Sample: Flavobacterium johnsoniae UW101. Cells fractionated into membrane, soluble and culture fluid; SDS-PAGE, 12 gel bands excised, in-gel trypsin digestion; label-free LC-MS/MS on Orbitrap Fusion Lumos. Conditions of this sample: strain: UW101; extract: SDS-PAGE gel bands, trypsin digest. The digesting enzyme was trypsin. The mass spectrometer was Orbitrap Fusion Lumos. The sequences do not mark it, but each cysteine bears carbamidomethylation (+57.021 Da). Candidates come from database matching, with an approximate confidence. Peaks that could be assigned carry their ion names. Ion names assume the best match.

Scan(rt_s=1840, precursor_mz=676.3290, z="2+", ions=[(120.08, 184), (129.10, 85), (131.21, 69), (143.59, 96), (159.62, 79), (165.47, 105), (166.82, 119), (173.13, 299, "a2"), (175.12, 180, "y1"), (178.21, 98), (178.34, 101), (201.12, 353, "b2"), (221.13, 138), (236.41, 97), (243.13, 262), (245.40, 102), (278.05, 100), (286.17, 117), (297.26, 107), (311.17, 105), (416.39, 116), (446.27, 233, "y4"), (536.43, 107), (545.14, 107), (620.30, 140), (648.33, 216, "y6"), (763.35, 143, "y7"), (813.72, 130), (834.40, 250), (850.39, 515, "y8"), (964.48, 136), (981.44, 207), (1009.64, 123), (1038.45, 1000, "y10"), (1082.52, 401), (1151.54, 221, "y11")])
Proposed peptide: SLIGMSDSDTAVR
Probability: 99%
Mods: none; Molecular formula: C54H94N16O22S; Monoisotopic mass: 1350.6449 Da; Error: -1.1 ppm; Explained intensity: 46%; Bonds covered: 7 of 12; Protein: VWFA domain-containing protein (Fjoh_2058, A5FI82); Protein positions: 55-67; Protein's organism: Flavobacterium johnsoniae; Termini: one end was not made by the enzyme; Residues whose order the peaks leave open: S1-L2, G4-M5, S8-D9, T10-V12